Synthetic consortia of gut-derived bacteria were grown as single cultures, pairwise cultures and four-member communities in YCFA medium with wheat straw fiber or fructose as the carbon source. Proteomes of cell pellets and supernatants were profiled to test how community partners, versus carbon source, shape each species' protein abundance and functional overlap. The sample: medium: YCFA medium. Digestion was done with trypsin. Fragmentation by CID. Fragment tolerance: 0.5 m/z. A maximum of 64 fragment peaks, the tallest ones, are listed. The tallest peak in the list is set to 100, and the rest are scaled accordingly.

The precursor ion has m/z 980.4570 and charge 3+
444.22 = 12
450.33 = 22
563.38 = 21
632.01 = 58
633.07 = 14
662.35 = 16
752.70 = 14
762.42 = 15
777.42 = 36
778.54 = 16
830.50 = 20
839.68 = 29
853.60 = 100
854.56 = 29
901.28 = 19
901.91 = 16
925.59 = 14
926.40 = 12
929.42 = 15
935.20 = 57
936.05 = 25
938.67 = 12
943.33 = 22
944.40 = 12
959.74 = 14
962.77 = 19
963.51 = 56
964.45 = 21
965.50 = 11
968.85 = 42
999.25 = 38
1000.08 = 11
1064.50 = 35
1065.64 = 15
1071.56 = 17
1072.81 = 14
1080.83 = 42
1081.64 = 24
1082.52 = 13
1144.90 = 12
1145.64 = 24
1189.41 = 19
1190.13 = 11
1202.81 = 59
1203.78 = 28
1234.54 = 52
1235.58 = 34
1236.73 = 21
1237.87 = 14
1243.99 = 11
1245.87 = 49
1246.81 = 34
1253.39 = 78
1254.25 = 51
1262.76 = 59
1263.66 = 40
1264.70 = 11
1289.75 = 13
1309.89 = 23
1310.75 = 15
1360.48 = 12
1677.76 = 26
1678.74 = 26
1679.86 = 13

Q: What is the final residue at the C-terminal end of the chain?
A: Residue: arginine (R).

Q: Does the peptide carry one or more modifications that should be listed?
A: No modifications to list.

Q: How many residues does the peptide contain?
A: The peptide has 26 residues.

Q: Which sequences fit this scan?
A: GYTLTDEYKYPSSGDPTTWDVLSTSR
Conf.: confident
Runners-up: none

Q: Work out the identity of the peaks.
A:
450.33 y4
563.38 y5
632.01 y11(2+)
662.35 y6
762.42 b7-18
777.42 y7
778.54 y7 M+1
830.50 b15-18(2+)
839.68 b15(2+)
853.60 y16(2+)
929.42 b17-18(2+)
935.20 y17(2+)
938.67 b17(2+)
943.33 b8
944.40 b8 M+1
963.51 y8
964.45 y8 M+1
999.25 y18(2+)
1064.50 y9
1065.64 y9 M+1
1071.56 b9
1080.83 y19(2+)
1189.41 b21(2+)
1202.81 y21(2+)
1234.54 b10
1235.58 b10 M+1
1245.87 b22(2+)
1253.39 y22(2+)
1262.76 y11
1263.66 y11 M+1
1309.89 y23(2+)
1360.48 y24(2+)
1677.76 b15
1678.74 b15 M+1